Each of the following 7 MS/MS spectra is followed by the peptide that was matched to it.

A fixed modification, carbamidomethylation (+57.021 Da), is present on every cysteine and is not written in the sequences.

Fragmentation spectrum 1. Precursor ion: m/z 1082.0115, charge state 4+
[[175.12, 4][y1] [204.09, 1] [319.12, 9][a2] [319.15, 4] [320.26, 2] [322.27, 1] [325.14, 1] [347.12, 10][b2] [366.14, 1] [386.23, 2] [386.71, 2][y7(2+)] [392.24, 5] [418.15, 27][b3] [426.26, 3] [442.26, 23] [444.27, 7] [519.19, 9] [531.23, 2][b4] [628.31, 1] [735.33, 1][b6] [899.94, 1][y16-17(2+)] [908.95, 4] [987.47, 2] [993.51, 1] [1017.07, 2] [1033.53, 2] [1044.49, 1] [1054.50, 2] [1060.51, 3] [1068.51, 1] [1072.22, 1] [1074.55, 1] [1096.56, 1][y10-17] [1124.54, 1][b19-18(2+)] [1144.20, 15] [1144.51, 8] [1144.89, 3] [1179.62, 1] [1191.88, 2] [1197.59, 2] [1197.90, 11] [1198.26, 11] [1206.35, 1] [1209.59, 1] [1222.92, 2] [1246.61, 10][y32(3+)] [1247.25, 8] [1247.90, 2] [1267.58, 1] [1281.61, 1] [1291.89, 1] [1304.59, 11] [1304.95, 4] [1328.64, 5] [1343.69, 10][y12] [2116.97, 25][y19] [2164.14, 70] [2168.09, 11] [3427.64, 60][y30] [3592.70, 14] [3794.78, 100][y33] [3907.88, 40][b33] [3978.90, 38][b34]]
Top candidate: CWALGFYPAEITLTWQRDGEDQTQDTELVETRPAGDR [0.90]
Species: Homo sapiens
Order not shown by the fragments: C1-W2, P8-D18, G19-D25, T26-E30, T31-P33, G35-D36

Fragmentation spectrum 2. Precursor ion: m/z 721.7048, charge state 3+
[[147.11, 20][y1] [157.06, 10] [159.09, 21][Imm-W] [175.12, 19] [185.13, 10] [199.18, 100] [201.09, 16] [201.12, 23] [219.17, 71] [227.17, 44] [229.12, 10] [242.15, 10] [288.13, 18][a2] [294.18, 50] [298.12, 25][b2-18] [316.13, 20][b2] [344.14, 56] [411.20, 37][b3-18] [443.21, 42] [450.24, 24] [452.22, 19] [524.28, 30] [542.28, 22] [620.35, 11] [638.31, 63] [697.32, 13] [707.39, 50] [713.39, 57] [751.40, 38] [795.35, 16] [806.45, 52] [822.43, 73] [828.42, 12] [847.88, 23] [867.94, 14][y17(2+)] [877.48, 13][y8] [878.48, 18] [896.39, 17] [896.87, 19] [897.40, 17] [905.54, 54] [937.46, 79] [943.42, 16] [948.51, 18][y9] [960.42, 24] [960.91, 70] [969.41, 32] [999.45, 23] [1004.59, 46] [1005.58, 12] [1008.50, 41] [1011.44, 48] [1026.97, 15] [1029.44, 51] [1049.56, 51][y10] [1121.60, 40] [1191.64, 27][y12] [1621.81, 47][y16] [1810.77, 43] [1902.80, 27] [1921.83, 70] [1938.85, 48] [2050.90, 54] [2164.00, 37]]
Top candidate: EWLLAEETAATASAIEAMKK [0.90]
Species: Homo sapiens
Order not shown by the fragments: E1-W2, A5-T8, S13-K19

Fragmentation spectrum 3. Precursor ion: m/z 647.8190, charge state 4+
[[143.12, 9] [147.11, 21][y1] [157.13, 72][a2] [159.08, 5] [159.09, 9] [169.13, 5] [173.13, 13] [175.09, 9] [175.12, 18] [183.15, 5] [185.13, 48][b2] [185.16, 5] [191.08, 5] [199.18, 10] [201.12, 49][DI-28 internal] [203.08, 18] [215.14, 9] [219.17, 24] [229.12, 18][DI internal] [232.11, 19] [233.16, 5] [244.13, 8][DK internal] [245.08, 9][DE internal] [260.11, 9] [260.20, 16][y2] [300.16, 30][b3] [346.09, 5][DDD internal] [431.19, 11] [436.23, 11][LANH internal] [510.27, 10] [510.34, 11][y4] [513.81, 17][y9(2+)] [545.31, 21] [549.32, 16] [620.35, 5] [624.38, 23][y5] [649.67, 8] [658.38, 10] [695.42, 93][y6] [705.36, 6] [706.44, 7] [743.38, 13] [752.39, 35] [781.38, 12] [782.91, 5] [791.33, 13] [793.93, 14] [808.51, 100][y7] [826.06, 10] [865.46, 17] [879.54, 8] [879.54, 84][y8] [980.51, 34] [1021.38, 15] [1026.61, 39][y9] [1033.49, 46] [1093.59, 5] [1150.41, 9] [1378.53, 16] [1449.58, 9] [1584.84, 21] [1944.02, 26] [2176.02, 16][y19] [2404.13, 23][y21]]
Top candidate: LADIDKDGM[Oxidation]LDDDEFALANHLIK [0.99]
Species: Homo sapiens
Order not shown by the fragments: L1-A2, D5-E14, H20-L21

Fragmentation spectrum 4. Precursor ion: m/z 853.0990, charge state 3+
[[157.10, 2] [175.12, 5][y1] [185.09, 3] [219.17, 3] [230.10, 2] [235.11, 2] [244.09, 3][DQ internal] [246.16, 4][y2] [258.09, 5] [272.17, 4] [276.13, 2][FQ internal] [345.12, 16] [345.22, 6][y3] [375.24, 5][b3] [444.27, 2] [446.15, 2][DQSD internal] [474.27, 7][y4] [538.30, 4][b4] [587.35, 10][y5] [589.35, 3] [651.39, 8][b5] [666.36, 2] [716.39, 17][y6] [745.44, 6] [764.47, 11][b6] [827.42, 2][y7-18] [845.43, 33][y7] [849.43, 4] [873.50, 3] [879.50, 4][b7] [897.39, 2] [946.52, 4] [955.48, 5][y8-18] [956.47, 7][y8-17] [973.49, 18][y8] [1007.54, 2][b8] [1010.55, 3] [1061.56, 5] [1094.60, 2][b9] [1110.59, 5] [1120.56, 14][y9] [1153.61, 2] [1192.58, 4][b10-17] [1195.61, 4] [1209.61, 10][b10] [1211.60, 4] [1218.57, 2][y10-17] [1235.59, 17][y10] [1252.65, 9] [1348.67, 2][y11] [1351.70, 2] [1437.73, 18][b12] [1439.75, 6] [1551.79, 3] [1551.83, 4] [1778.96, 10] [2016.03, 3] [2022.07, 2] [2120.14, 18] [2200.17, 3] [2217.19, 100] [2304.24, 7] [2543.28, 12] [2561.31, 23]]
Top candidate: KFVYLLDQSDLDFQEELEVAR [0.99]
Species: Homo sapiens
Order not shown by the fragments: K1-V3

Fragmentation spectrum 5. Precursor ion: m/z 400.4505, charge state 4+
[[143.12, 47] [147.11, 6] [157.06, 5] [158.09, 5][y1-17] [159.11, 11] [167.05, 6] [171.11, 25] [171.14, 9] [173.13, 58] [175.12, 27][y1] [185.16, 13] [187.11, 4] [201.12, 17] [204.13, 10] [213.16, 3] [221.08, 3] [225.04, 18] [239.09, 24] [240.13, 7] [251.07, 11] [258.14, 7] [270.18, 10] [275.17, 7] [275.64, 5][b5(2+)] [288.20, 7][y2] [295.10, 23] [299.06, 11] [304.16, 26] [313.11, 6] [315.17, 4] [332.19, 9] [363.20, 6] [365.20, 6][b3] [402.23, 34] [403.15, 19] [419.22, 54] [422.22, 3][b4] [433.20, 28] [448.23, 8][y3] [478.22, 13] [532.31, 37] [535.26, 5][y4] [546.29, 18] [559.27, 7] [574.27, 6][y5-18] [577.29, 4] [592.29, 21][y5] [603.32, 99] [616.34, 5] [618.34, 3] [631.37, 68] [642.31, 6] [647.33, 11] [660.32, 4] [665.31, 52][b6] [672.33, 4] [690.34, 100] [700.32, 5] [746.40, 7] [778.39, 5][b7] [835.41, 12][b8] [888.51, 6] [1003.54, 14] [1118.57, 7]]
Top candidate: RAHGQDLGTAGSCLR [0.90]
Order not shown by the fragments: R1-H3, T9-A10

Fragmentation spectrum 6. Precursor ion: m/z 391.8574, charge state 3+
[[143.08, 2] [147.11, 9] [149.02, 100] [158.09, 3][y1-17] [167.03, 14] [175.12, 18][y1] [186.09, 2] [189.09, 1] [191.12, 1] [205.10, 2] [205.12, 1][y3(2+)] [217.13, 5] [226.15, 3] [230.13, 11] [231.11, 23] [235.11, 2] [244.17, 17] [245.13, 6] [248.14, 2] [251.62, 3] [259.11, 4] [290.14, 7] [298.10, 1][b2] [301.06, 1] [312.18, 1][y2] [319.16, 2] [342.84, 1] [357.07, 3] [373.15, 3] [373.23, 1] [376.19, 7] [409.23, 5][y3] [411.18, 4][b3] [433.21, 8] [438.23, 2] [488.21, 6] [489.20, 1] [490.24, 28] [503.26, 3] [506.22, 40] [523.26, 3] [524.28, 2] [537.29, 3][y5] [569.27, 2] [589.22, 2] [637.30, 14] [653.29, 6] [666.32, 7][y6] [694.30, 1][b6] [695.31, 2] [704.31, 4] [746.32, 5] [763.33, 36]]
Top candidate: HCLPEGAPHR [0.90]
Species: Homo sapiens
Order not shown by the fragments: H1-C2

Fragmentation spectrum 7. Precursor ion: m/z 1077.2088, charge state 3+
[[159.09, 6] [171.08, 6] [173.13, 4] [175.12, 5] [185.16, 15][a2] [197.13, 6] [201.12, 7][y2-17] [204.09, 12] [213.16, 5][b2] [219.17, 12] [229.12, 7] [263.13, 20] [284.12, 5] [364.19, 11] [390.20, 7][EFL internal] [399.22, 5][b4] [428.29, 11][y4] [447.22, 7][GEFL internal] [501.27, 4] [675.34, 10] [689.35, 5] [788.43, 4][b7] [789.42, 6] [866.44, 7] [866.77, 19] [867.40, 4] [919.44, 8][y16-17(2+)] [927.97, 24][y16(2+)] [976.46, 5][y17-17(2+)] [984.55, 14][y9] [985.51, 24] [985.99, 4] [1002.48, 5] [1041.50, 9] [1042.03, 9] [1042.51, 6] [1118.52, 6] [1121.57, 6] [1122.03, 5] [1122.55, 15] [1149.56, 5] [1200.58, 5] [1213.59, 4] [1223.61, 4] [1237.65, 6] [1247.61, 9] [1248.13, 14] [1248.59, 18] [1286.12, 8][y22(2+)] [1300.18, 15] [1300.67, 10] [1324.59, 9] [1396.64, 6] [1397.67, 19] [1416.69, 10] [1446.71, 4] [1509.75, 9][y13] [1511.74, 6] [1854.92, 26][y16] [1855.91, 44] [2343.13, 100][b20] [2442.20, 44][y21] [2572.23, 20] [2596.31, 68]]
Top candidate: LVGEFLEVTCINPTFICDHPQIMSPLAK [0.90]
Species: Homo sapiens
Order not shown by the fragments: L1-V2, G3-E4, F5-L6, V8-N12, P13-F15, I16-H19, Q21-S24, P25-K28

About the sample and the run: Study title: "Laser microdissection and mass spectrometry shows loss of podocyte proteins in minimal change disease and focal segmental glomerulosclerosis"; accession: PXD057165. Species of origin: Homo sapiens. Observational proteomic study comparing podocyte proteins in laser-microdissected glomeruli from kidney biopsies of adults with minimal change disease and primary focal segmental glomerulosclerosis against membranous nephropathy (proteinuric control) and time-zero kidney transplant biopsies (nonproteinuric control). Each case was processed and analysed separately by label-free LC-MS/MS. Digest: trypsin. The measurements were made on Q Exactive.